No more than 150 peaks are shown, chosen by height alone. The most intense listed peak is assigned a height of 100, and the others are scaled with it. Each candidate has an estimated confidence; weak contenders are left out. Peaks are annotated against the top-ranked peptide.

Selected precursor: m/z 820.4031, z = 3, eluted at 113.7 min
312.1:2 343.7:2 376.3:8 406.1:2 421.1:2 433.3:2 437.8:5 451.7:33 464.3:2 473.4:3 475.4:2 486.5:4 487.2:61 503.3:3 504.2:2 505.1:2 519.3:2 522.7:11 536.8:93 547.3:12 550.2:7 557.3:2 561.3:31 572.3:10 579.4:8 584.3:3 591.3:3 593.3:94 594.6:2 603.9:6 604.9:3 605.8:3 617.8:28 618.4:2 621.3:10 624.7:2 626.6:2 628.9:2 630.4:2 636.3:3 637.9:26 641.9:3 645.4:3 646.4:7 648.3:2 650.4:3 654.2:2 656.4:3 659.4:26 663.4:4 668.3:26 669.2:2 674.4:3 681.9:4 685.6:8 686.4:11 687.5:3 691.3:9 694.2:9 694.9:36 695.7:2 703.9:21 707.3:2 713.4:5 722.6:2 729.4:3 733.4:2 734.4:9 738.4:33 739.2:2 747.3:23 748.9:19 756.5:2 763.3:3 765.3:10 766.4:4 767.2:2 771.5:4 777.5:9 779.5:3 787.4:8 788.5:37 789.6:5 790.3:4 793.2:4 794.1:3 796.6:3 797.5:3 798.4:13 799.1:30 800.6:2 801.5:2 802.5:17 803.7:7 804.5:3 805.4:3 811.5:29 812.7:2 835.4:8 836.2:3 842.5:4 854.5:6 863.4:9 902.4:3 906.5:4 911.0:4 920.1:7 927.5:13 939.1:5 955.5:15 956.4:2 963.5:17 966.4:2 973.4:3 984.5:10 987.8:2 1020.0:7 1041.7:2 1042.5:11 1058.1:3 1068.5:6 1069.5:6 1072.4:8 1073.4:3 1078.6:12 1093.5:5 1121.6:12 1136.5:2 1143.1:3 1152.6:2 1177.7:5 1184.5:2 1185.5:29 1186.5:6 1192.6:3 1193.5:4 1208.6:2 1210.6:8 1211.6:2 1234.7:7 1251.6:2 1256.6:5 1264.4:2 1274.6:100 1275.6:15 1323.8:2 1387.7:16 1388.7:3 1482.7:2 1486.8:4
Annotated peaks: 550.2 y_4 | 621.3 y_5 +A | 734.4 y_6 +L | 835.4 y_7 +T | 906.5 y_8 +A | 963.5 y_9 +G | 1078.6 y_10 +D | 1177.7 y_11 +V | 1274.6 y_12 +P | 637.9 y_12++ | 1387.7 y_13 +L | 694.2 y_13++ | 1486.8 y_14 +V | 636.3 b_3 +[TMT6plex]-DC[Carbamidomethyl]M | 765.3 b_4 +E | 902.4 b_5 +H | 451.7 b_5++ | 973.4 b_6 +A | 1072.4 b_7 +V | 536.8 b_7++ | 1185.5 b_8 +L | 593.3 b_8++ | 691.3 b_10++ +PV | 748.9 b_11++ +D | 777.5 b_12++ +G | 863.4 b_14++ +AT | 747.3 b_4-H2O | 487.2 b_6++ or b_2-H2O | 955.5 b_16++ or b_6-H2O | 766.4 b_4 isotope | 1073.4 b_7 isotope | 1186.5 b_8 isotope | 1275.6 y_12 isotope | 1388.7 y_13 isotope
Peptide candidates:
#1 [TMT6plex]-DC[Carbamidomethyl]MEHAVLPVDGATLAEVM[Oxidation]R (prob. 99%)
Mods: a TMT 6/10/11-plex tag on the N-terminus, carbamidomethylation on C2 and oxidation on M19
Error: +0.7 ppm
Intensity explained: 48%
Bonds covered: 14 of 19
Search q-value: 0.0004
From protein: Clustered mitochondria protein homolog (CLUH, O75153)
Species: Homo sapiens
Observed mass: 2458.187 Da
Order not shown by the fragments: D1-M3, E17-R20

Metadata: Biological source: Homo sapiens. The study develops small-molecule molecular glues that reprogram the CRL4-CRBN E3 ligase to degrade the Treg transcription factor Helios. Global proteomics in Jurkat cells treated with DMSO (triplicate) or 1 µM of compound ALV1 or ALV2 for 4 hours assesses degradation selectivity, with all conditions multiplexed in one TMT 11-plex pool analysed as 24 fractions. Sample details: run type: fraction series; strain: Jurkat; material: cells; health: T-cell acute lymphoblastic leukemia cell line; time: 4 hours; tmt channels: vehicle (DMSO) x3, ALV1 1 µM, ALV2 1 µM; fraction: 2. The digestion used trypsin. Fragmentation was carried out by CID, with Orbitrap Fusion Lumos as the instrument. Low-resolution MS/MS; allow 0.5 m/z on fragment masses.